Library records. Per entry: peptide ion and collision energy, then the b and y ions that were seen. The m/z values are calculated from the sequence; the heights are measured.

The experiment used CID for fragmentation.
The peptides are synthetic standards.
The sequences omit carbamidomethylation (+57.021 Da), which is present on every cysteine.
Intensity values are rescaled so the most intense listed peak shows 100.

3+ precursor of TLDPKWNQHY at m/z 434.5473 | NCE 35
<pre>
- 160.074 ... 0.1 [y2(2+)]
- 182.081 ... 2.8 [y1]
- 215.139 ... 19.5 [b2]
- 224.103 ... 0.1 [y3(2+)]
- 278.160 ... 0.1 [b5(2+)]
- 281.124 ... 0.2 [y4(2+)]
- 319.140 ... 0.7 [y2]
- 330.166 ... 17.8 [b3]
- 371.200 ... 0.2 [b6(2+)]
- 374.164 ... 1.1 [y5(2+)]
- 427.219 ... 0.2 [b4]
- 428.222 ... 2.6 [b7(2+)]
- 438.212 ... 1.2 [y6(2+)]
- 447.199 ... 0.3 [y3]
- 486.738 ... 89.1 [y7(2+)]
- 544.251 ... 100.0 [y8(2+)]
- 555.314 ... 0.4 [b5]
- 560.780 ... 2.3 [b9(2+)]
- 561.242 ... 1.7 [y4]
- 600.793 ... 5.7 [y9(2+)]
- 741.393 ... 0.3 [b6]
- 747.321 ... 1.1 [y5]
- 855.436 ... 0.1 [b7]
- 875.416 ... 0.1 [y6]
- 972.469 ... 0.1 [y7]
- 983.495 ... 0.1 [b8]
</pre>

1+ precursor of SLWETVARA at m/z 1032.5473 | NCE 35
<pre>
- 317.193 ... 5.9 [y3]
- 387.203 ... 6.9 [b3]
- 416.262 ... 11.7 [y4]
- 516.245 ... 18.0 [b4]
- 517.309 ... 100.0 [y5]
- 617.293 ... 25.2 [b5]
- 646.352 ... 8.1 [y6]
- 716.361 ... 17.9 [b6]
- 787.398 ... 8.4 [b7]
- 832.431 ... 16.6 [y7]
- 943.500 ... 97.9 [b8]
- 945.515 ... 1.3 [y8]
</pre>

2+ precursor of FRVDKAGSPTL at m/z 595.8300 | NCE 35
<pre>
- 233.150 ... 15.6 [y2]
- 304.177 ... 18.2 [b2]
- 323.687 ... 0.6 [b5(2+)]
- 330.202 ... 97.7 [y3]
- 337.198 ... 0.5 [y7(2+)]
- 359.206 ... 1.1 [b6(2+)]
- 387.716 ... 2.1 [b7(2+)]
- 394.711 ... 1.3 [y8(2+)]
- 403.245 ... 6.8 [b3]
- 417.234 ... 11.7 [y4]
- 431.233 ... 9.2 [b8(2+)]
- 444.245 ... 1.9 [y9(2+)]
- 474.256 ... 4.5 [y5]
- 479.759 ... 22.4 [b9(2+)]
- 518.272 ... 72.0 [b4]
- 522.296 ... 7.1 [y10(2+)]
- 530.283 ... 72.9 [b10(2+)]
- 545.293 ... 12.9 [y6]
- 646.367 ... 35.1 [b5]
- 673.388 ... 28.5 [y7]
- 717.404 ... 30.2 [b6]
- 774.426 ... 39.7 [b7]
- 788.415 ... 7.1 [y8]
- 861.458 ... 100.0 [b8]
- 887.483 ... 23.5 [y9]
- 958.510 ... 2.5 [b9]
- 1043.584 ... 0.5 [y10]
- 1059.558 ... 1.0 [b10]
</pre>